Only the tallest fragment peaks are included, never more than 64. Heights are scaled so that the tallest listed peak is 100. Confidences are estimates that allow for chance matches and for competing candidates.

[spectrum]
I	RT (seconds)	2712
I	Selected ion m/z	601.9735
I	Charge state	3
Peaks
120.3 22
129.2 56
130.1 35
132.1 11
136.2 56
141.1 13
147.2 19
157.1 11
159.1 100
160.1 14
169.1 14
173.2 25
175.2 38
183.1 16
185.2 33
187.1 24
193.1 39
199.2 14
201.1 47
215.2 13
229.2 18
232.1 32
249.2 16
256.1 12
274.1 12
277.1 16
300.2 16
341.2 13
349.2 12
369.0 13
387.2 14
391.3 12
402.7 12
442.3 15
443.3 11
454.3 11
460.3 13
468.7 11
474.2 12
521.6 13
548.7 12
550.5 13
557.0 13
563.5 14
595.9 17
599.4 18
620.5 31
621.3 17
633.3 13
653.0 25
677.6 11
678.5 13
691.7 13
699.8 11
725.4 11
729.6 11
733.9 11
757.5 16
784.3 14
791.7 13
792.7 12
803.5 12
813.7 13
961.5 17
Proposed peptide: EGSLIDM(+15.99)GVEHGFIRK, probability 99%
Chemical formula: C78H126N22O25S
Error: +0.1 ppm
Matched intensity: 29%
Bond coverage: 8 of 15
Source protein: Protein RecA (recA, Q59560)
Order not fixed by the main ion series: E1-G2, D6-E10, F13-R15
Peaks accounted for: 159.1 -> a2 | 129.2 -> y1-H2O | 620.5 -> y5 | 653.0 -> y11 2+ | 187.1 -> b2 | 120.3 -> F immonium | 147.2 -> y1 | 757.5 -> y6 | 387.2 -> b4 | 563.5 -> y4 | 169.1 -> b2-H2O | 256.1 -> b3-H2O | 274.1 -> b3

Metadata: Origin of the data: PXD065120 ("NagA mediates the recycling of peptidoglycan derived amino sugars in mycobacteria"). The specimen is from Mycolicibacterium smegmatis. The sample: material: whole cells; medium: Middlebrook 7H9; time: mid-exponential phase (OD600 0.8); genotype: wild type. The digestion used trypsin. Data were collected on Orbitrap Fusion. MS2 resolution: low (0.5 m/z tolerance).